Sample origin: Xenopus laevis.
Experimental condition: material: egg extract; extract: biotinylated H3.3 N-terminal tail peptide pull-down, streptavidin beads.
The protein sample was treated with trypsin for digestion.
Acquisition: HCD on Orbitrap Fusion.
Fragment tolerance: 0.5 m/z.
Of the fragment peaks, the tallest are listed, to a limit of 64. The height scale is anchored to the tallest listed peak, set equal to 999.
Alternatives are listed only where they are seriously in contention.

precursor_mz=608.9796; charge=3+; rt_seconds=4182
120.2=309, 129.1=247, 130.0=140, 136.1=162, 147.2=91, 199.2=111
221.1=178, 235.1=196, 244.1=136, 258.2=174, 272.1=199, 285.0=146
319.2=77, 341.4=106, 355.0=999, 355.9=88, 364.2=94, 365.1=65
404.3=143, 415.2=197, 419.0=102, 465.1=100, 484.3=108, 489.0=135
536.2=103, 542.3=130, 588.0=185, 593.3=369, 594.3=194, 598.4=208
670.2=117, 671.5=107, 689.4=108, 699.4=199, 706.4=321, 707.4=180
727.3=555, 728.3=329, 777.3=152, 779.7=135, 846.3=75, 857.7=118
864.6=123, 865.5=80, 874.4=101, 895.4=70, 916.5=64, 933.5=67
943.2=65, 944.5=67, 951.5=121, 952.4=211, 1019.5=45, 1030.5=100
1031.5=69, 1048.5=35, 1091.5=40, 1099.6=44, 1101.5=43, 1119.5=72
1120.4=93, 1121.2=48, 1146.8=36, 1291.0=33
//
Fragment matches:
120.2 immonium F
129.1 y1-H2O+
147.2 y1+
244.1 a2+
258.2 y2-NH3+
272.1 b2+
364.2 b6++
484.3 b4+
536.2 y4+
593.3 y5+
598.4 b5+
671.5 y12++
689.4 y6-NH3+
699.4 a6+
706.4 y6+
707.4 y6+ isotope
727.3 b6+
728.3 b6+ isotope
777.3 y7+ or y14++
864.6 y8+
865.5 y8+ isotope
874.4 b7+
944.5 b8-NH3+
951.5 y9+
1030.5 b9-H2O+
1031.5 b9-H2O+ isotope
1048.5 b9+
1101.5 b10-H2O+
1119.5 b10+
Possible identities:
1. DRLVNEFSSALGNFQK - 99%
Formula: C80H125N23O26
Calculated mass: 1823.9166 Da
Error: +0.2 ppm
Explained intensity: 50%
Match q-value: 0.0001
Protein match: Syntaxin-7 (stx7.L, Q7ZWP6)
Species: Xenopus laevis
Residues whose order the peaks leave open: D1-R2, L3-V4, N13-Q15